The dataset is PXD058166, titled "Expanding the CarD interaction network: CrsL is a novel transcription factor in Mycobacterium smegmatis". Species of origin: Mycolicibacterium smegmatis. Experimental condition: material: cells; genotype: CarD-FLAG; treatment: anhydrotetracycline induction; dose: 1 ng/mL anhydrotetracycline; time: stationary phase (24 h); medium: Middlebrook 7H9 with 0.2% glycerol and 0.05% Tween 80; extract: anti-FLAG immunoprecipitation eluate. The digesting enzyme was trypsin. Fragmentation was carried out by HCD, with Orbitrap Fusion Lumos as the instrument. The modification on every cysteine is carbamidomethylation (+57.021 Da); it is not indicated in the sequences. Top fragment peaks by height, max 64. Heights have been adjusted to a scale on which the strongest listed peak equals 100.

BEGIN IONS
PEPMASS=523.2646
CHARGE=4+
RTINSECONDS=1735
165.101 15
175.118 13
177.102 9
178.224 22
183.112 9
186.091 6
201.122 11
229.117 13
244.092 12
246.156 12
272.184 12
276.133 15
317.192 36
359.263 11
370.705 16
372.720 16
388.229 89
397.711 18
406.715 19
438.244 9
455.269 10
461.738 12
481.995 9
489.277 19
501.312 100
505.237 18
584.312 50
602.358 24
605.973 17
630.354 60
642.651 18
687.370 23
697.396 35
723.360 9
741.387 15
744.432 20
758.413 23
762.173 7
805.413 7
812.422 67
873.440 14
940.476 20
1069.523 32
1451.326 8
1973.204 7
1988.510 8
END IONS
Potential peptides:
1) FQGFEVHTASNGAAALDKAR	probable
PTMs: none; Monoisotopic mass: 2089.0341 Da; Mass error: -2.3 ppm; Cleavages seen: 7 of 19; Organism: Mycolicibacterium smegmatis; Neutral mass: 2089.029 Da; Order not shown by the fragments: F1-Q2, G3-E5, V6-A13, D17-K18
Assigned peaks: y1 (175.118) | y2 (246.156) | y4 (489.277) | y5 (602.358) | y7 (744.432) | y7++ (372.720) | y15++ (741.387) | b2 (276.133)
Apparently also in the isolation window: QRVAELDQELAAAR/3 at m/z 523.95, with y3 (317.192) | y4 (388.229) | b4 (455.269) | y5 (501.312) | b5 (584.312) | y6 (630.354) | b6 (697.396) | y7 (758.413) | b7 (812.422) | y8 (873.440) | b8 (940.476) | b9 (1069.523)